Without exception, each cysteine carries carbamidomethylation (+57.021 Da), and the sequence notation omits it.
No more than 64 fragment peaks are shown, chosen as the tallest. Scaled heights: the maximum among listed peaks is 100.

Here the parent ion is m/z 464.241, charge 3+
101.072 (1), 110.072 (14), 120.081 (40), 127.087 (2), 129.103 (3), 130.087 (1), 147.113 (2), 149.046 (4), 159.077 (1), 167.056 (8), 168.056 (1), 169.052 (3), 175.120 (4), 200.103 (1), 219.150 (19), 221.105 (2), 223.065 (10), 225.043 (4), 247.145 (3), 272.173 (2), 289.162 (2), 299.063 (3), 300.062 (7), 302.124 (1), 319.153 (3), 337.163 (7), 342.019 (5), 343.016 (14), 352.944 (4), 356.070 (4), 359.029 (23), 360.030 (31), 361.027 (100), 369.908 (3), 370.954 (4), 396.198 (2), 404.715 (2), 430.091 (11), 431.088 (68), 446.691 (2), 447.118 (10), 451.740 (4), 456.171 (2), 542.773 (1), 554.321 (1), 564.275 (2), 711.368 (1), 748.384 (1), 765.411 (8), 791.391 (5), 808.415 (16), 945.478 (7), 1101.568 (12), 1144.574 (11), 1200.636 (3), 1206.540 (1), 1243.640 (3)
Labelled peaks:
imm Q	101.07
imm H	110.07
imm F	120.08
y1	175.12
a2	219.15
b2	247.15
y2	289.16
int AQH	337.16
y6-NH3++	396.20
y6++	404.72
b9-H2O++	542.77
y9-NH3++	564.28
y5	711.37
y6-NH3	791.39
y6	808.42
y7	945.48
y9	1144.57
y10	1243.64
Peptide call: FVAQHPNHK(carb)NR
Certainty: 50%
Alternatives: none found

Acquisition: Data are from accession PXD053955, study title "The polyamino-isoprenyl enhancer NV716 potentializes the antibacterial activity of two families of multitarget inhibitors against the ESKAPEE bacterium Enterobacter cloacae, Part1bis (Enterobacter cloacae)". Source species: Enterobacter cloacae. Recorded for this sample: strain: ATCC 23355; material: cell lysate; extract: streptavidin enrichment of click-labelled proteins. The sample was digested using trypsin. The instrument used was Q Exactive Plus. Fragments with a clear isotope pattern were recalculated as singly charged ions.